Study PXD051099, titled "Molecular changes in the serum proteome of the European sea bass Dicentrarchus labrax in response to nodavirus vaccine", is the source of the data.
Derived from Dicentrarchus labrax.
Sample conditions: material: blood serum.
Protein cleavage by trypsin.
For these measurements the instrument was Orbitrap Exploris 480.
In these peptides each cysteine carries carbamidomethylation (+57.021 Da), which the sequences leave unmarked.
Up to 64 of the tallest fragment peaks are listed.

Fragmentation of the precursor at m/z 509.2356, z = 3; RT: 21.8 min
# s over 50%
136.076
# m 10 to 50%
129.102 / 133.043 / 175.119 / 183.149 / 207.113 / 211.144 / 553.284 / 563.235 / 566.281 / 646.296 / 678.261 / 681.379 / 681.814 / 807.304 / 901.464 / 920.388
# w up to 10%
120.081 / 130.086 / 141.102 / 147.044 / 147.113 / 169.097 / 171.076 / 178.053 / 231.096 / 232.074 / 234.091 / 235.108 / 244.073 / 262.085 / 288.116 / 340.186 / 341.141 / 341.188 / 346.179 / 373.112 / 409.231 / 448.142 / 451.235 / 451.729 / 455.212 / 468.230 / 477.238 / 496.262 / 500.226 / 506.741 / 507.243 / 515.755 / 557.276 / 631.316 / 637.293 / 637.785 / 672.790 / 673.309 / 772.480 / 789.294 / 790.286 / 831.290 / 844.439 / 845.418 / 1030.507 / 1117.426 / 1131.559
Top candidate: YACTEGYKGSPHR, high, 99%
PTMs: only the fixed ones
Formula: C65H96N20O21S
Share of listed intensity explained: 60%
Cleavages seen: 11 of 12
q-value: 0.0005
Protein: Sushi domain-containing protein (A0A8C4NNZ1)
Termini: one end was not made by the enzyme
Explained peaks:
y1	175.119
y3	409.231
y4	496.262
y5	553.284
y6	681.379
y7	844.439
y8	901.464
y8++	451.235
y9	1030.507
y9++	515.755
y10	1131.559
y10++	566.281
y11++	646.296
y12++	681.814
b2	235.108
y9-NH3++	507.243
y10-H2O++	557.276
y11-H2O++	637.293
y11-NH3++	637.785
a2	207.113
internal TE	231.096
internal AC	232.074
internal CT-CO	234.091
internal CT-H2O	244.073
internal CT	262.085
C(cam) immonium	133.043
Y immonium	136.076